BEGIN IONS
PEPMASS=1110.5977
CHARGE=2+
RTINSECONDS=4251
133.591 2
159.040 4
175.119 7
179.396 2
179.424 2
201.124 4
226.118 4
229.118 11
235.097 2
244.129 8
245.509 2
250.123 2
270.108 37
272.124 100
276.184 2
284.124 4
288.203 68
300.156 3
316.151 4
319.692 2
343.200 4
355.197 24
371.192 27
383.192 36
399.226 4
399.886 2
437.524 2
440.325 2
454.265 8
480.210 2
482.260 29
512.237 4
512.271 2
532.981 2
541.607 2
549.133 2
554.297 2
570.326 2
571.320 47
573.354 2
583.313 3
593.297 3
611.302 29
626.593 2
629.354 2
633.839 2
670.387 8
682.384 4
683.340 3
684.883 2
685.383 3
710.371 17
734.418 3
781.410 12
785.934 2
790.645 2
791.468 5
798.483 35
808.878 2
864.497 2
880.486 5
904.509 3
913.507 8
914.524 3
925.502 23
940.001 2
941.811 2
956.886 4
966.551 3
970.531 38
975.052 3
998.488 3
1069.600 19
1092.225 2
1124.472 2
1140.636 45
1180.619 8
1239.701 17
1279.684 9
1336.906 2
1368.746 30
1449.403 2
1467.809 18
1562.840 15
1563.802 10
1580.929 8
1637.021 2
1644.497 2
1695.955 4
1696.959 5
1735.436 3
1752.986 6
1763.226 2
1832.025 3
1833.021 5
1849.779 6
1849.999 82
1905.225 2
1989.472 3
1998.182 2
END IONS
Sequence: [Carbamyl]-DIVPGDIVEVAVGDKVPADIR [50%]; alternatively [Carbamyl]-DIVPGDIVEVAVGDKVPADLR [50%]
Fragment assignments for the leading candidate:
b(1)	159.040
y(1)	175.119
DI-CO internal	201.124
DI internal	229.118
a(2)	244.129
PGD internal	270.108
b(2)	272.124
PAD internal	284.124
y(2)	288.203
EVA internal	300.156
a(3)	343.200
b(3)	371.192
PGDI internal	383.192
VEVA internal	399.226
PGDIV internal	482.260
y(5)-NH3	554.297
y(5)	571.320
PGDIVE internal	611.302
y(6)	670.387
y(13)^2	684.883
y(13)^2+i	685.383
y(14)^2	734.418
y(7)	798.483
y(8)	913.507
y(18)^2	925.502
y(9)	970.531
y(10)	1069.600
y(11)	1140.636
y(12)	1239.701
y(13)	1368.746
y(14)	1467.809
y(18)	1849.999

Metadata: Sampled organism(s): Homo sapiens. Recorded for this sample: clinical group: histologically normal; time: adult; material: monocytes; extract: basic reversed-phase peptide fractionation; method: basic reversed-phase fractionation, LTQ Orbitrap Elite; fraction: 12. Protein cleavage by trypsin. Fragmentation: HCD.